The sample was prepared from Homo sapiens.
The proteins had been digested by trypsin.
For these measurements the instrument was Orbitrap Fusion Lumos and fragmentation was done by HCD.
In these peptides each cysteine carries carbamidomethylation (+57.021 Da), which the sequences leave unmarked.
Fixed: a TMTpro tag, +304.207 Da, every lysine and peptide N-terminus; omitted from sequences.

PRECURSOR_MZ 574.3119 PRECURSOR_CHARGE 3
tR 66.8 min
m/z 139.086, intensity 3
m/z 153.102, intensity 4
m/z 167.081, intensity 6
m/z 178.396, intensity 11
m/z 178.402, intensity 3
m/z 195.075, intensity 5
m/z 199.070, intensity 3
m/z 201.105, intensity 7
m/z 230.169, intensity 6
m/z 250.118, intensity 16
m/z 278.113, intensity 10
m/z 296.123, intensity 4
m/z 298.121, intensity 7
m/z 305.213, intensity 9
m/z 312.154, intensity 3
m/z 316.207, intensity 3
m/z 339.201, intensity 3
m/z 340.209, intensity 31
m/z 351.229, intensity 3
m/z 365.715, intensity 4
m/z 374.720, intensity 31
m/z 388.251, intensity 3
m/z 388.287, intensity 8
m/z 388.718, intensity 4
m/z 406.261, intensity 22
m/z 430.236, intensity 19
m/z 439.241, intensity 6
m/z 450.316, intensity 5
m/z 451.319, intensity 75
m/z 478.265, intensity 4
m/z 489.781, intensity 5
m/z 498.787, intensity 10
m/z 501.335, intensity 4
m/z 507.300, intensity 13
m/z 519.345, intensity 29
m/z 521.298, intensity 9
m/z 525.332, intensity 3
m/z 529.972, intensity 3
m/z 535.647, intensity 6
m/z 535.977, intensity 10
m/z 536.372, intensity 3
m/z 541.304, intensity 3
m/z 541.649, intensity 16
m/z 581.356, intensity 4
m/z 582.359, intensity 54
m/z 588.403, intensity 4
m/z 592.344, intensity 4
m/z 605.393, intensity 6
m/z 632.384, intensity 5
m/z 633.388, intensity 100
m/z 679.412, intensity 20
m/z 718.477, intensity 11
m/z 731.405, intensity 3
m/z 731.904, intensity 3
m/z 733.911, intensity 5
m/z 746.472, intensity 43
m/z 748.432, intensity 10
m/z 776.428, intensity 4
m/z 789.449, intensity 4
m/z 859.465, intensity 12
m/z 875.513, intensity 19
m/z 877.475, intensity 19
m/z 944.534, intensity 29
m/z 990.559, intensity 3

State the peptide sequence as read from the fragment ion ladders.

Charge 3+ and m/z 574.3119 put the neutral mass of the precursor at 1719.914 Da.

The y ladder begins at 19.018 (water plus a proton) and is read from the C-terminus:
y1 451.319: +432.301 = K(+304.21)
y2 582.359: +131.040 = M
y3 679.412: +97.053 = P
From the last y ion up to MH+: 1041.51 = residues left unassigned

b series, reading in from the N-terminus, initial value a proton (1.007):
b1 406.261: +405.254 = T with the terminal +304.21
b2 519.345: +113.084 = L/I
b3 633.388: +114.043 = N
b4 746.472: +113.084 = L/I
b5 875.513: +129.041 = E

From b 875.513, y 679.412 and the neutral mass: 167.00 = S(+79.97)

The matching peptide is TLNLES(ph)PMK; 1719.913 Da is its calculated mass. The steps do not tell L from I, so the letters chosen there are not shown by the ladders.

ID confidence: high, 99%
Ions assigned:
m/z 305.213: whole tag
m/z 340.209: y3++
m/z 374.720: y4-H3PO4++
m/z 406.261: b1
m/z 439.241: y5-H3PO4++
m/z 451.319: y1
m/z 501.335: b2-H2O
m/z 519.345: b2
m/z 541.649: precursor-H3PO4+++
m/z 582.359: y2
m/z 605.393: a3
m/z 633.388: b3
m/z 679.412: y3
m/z 718.477: a4
m/z 746.472: b4
m/z 748.432: y4-H3PO4
m/z 875.513: b5
m/z 877.475: y5-H3PO4
m/z 944.534: b6-H3PO4
m/z 990.559: y6-H3PO4